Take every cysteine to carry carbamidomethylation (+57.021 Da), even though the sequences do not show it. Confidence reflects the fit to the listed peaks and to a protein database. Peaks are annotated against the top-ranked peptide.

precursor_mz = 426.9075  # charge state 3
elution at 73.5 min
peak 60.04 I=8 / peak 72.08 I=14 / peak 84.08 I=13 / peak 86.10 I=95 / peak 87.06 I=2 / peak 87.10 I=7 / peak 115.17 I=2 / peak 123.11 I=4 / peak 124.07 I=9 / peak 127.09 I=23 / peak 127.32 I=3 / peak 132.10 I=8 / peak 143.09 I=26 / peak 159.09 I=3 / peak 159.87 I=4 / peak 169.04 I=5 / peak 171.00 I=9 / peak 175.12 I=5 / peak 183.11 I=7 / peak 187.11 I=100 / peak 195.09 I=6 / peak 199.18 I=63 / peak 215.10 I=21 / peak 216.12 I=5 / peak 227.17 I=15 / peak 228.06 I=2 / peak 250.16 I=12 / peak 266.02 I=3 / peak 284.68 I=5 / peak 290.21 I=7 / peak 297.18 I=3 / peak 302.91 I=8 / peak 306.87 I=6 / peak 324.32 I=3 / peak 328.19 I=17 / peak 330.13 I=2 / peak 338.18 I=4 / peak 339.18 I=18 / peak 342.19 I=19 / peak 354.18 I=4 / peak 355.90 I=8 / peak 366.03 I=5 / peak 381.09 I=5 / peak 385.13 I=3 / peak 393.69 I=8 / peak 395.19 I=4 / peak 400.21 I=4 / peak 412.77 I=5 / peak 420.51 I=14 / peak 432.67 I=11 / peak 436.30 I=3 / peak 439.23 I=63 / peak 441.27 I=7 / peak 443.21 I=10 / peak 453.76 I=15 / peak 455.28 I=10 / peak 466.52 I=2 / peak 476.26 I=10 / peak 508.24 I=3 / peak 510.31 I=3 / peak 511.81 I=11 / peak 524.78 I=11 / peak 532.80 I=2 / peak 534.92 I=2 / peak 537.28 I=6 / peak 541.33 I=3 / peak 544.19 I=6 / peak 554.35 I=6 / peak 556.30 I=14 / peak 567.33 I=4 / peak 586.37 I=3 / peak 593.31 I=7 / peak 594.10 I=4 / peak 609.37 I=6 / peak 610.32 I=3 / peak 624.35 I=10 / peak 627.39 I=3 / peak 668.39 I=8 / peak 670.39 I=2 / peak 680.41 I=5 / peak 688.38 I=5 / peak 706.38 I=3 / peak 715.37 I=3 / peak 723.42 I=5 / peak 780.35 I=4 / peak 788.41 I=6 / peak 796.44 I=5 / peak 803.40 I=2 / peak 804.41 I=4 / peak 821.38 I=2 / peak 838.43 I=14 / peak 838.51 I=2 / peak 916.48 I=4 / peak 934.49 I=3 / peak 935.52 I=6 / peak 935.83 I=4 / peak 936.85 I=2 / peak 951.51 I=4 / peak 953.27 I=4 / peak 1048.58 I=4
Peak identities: 175.12 y1 +R; 338.18 y2 +Y; 439.23 y3 +T; 610.32 y4 +K[+43.0058]; 723.42 y5 +L; 838.43 y6 +D; 951.51 y7 +L; 476.26 y7++; 215.10 b2 +DV; 328.19 b3 +I; 441.27 b4 +L; 556.30 b5 +D; 593.31 y4-NH3; 706.38 y5-NH3; 934.49 y7-NH3; 187.11 a2; 199.18 int. IL-CO; 227.17 int. IL; 72.08 immonium V; 86.10 immonium L/I
Peptide candidates:
  DVILDLK[+43.0058]TYR, 0.90
Precursor mass error: +2.1 ppm
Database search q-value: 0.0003
Organism: Haloferax mediterranei

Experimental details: Material from Haloferax mediterranei ATCC 33500 was analysed. Sample details: strain: R-4 (ATCC 33500); material: membrane fraction (detergent micelles); genotype: wild type; treatment: anaerobic with 50 mM nitrate (denitrifying); time: 6 days anaerobic incubation; medium: 20% salt water with 0.5% yeast extract; extract: Triton X-100 solubilised membrane proteins; method: reversed-phase peptide LC, positive ESI QTOF, Auto MS/MS. Proteolysis was carried out with trypsin. Dissociation method: CID.